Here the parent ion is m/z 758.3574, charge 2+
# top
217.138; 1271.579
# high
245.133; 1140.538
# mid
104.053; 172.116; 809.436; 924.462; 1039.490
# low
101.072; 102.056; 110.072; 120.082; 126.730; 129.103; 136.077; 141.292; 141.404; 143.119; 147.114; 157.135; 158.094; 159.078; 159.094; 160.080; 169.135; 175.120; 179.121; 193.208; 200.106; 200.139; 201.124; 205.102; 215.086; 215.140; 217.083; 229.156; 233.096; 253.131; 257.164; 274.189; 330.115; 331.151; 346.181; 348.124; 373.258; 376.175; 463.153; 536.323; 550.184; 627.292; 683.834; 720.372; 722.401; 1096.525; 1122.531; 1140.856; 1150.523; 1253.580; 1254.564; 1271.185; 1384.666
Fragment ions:
ion	m/z
y1 +R	175.12
y2 +V	274.19
y3 +V	373.26
y4 +Y	536.32
y5 +W	722.40
y6 +S	809.44
y7 +D	924.46
y8 +D	1039.49
y9 +T	1140.54
y10 +M	1271.58
y11 +I	1384.67
b2 +MI	245.13
b3 +M	376.18
y1-NH3	158.09
y2-NH3	257.16
y9-H2O	1122.53
y10-H2O	1253.58
y10-NH3	1254.56
y10-H2O 2+	627.29
y11-H2O 2+	683.83
a2	217.14
internal MT-CO	205.10
internal MT-H2O	215.09
internal TD	217.08
internal MT	233.10
internal MTD-H2O	330.12
internal IMT	346.18
internal MTD	348.12
internal MTDD	463.15
immonium M	104.05
immonium Y	136.08
immonium W	159.09
Peptide call: MIMTDDSWYVVR (99%)
Modified residues: none; Elemental formula: C67H102N16O20S2; Calculated monoisotopic mass: 1514.6898 Da; Precursor error: +6.9 ppm; Share of listed intensity explained: 86%; Precursor neutral mass: 1514.700 Da; Cleavage: one end was not made by the enzyme

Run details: Origin (species): Desulfofundulus sp. TPOSR. Proteins were cut into peptides with trypsin. Setup: Orbitrap Exploris 480, HCD.